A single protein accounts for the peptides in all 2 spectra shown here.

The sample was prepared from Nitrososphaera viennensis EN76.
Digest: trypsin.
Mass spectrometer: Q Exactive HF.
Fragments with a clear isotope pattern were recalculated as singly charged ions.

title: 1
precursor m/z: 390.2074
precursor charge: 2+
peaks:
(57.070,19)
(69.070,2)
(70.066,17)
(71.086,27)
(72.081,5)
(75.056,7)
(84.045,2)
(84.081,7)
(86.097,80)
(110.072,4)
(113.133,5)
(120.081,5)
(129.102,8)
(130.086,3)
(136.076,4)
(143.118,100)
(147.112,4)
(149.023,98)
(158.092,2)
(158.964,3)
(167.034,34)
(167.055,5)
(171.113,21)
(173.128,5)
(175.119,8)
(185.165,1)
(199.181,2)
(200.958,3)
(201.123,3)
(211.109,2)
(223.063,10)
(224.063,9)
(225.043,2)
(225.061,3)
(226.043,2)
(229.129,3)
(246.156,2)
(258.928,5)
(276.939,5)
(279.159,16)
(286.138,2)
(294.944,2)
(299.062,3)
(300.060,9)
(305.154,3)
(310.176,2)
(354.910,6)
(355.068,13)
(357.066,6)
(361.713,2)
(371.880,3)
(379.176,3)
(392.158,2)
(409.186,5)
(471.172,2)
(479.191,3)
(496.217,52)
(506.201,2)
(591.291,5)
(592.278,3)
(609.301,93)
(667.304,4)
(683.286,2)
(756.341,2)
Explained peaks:
mz,ion
175.119,y1 +R
246.156,y2 +A
409.186,y3 +M[Dioxidation]
496.217,y4 +S
609.301,y5 +L
305.154,y5++
171.113,b2 +GI
158.092,y1-NH3
229.129,y2-NH3
392.158,y3-NH3
479.191,y4-NH3
591.291,y5-H2O
592.278,y5-NH3
143.118,a2
173.128,int LS-CO
201.123,int LS
86.097,imm L/I
Putative peptide: GILSM[Dioxidation]AR [high]

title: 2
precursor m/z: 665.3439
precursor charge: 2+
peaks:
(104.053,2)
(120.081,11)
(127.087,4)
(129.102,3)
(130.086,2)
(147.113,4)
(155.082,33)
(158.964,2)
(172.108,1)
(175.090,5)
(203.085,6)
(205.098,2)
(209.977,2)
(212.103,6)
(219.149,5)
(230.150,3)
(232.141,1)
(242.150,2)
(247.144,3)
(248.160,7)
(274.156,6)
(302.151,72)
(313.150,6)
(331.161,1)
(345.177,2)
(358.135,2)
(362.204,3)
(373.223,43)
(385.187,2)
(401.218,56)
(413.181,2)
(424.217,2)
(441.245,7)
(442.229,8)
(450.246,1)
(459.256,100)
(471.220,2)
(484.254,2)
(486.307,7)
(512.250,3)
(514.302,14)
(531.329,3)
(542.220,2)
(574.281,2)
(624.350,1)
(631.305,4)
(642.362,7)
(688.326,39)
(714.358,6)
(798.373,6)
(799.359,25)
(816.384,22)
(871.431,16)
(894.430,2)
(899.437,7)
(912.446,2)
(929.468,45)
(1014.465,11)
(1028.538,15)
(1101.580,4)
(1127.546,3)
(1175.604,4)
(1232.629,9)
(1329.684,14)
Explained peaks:
mz,ion
147.113,y1 +K
248.160,y2 +T
362.204,y3 +N
459.256,y4 +P
574.281,y5 +D
631.305,y6 +G
688.326,y7 +G
816.384,y8 +Q
929.468,y9 +I
1028.538,y10 +V
1175.604,y11 +F
1232.629,y12 +G
155.082,b2 +PG
302.151,b3 +F
401.218,b4 +V
514.302,b5 +I
642.362,b6 +Q
871.431,b9 +GGD
129.102,y1-H2O
130.086,y1-NH3
230.150,y2-H2O
345.177,y3-NH3
441.245,y4-H2O
442.229,y4-NH3
798.373,y8-H2O
799.359,y8-NH3
912.446,y9-NH3
624.350,b6-H2O
127.087,a2
274.156,a3
373.223,a4
486.307,a5
1329.684,parent
205.098,int GF
212.103,int PN
219.149,int FV-CO
242.150,int IQ
247.144,int FV
313.150,int PNT
358.135,int QGGD
120.081,imm F
Putative peptide: PGFVIQGGDPNTK [very high]

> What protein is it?
dolichyl-phosphooligosaccharide-protein glycotransferase (NVIE_025270, A0A060HUN4).

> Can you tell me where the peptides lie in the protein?
PGFVIQGGDPNTK (795-807), GILSMAR (837-843).

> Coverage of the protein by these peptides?
The coverage comes to 20 of 921 residues, or 2%.